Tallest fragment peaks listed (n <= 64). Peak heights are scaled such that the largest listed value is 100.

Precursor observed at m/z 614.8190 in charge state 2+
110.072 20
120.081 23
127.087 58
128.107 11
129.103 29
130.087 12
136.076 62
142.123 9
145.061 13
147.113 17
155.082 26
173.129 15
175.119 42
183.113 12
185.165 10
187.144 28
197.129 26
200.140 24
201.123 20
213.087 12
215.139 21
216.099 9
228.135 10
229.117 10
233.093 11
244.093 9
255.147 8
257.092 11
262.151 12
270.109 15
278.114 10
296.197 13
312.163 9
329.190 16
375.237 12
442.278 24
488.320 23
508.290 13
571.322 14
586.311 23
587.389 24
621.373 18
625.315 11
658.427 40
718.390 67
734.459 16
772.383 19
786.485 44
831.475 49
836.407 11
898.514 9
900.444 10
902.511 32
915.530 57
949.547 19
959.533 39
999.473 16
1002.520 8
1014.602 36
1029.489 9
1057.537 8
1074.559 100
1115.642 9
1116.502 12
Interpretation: GPN[Deamidated]GAIFELGPR (99%)
PTMs: deamidation on N3; Formula: C55H85N15O17; Error: -1.1 ppm; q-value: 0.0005; Species: Homo sapiens; Neutral mass: 1227.623 Da
Interpreted peaks: 175.119 -> y1, 329.190 -> y3, 442.278 -> y4, 571.322 -> y5, 718.390 -> y6, 831.475 -> y7, 902.511 -> y8, 959.533 -> y9, 1074.559 -> y10, 586.311 -> y11(2+), 155.082 -> b2, 270.109 -> b3, 900.444 -> b9, 255.147 -> y2-NH3, 1057.537 -> y10-NH3, 127.087 -> a2, 213.087 -> PN[Deamidated] internal, 244.093 -> N[Deamidated]GA internal, 120.081 -> imm. F

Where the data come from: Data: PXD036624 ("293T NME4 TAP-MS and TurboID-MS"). Origin (species): Homo sapiens. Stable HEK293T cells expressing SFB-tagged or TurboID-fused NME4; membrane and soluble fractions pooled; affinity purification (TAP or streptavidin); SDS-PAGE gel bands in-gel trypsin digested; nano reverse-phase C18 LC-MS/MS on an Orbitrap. The sample: strain: HEK293T; material: cells; treatment: bait: NME4. Digestion of the proteins employed trypsin. The spectra come from Q Exactive HF, and fragmentation was by HCD.